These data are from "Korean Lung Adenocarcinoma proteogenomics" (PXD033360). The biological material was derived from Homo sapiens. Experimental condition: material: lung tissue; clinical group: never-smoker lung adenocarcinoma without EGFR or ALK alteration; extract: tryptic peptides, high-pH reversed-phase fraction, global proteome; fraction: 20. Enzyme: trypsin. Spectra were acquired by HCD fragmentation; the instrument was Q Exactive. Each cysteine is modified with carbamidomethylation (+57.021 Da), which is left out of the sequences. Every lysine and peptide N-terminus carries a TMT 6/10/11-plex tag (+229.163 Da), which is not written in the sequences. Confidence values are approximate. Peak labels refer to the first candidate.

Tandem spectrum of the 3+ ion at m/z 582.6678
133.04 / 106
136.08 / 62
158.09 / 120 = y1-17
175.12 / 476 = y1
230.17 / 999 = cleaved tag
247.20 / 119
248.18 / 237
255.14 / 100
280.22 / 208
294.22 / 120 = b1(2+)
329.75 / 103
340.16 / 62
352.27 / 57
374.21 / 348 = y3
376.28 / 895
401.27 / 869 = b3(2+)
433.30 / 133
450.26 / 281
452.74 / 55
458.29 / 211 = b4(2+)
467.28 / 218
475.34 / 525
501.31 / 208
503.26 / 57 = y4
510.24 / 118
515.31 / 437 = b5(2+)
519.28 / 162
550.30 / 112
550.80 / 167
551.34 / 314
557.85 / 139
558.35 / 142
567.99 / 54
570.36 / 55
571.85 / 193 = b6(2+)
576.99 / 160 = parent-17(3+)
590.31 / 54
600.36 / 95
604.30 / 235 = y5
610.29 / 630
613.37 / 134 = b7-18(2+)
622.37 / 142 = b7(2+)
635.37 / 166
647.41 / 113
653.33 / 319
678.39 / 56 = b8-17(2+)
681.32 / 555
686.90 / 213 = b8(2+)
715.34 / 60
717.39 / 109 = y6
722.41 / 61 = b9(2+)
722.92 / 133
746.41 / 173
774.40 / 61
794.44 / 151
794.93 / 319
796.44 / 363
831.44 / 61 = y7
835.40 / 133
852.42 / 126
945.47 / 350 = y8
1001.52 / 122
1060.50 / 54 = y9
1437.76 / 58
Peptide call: KVDNNLTEAQR (almost certain)
Mods: only the fixed ones
Theoretical neutral mass: 1744.9837 Da
Mass error: -1.2 ppm
Intensity explained: 40%
Backbone bonds with an ion: 10 of 10
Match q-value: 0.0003
Precursor neutral mass: 1744.982 Da
Stretches of unproven order: none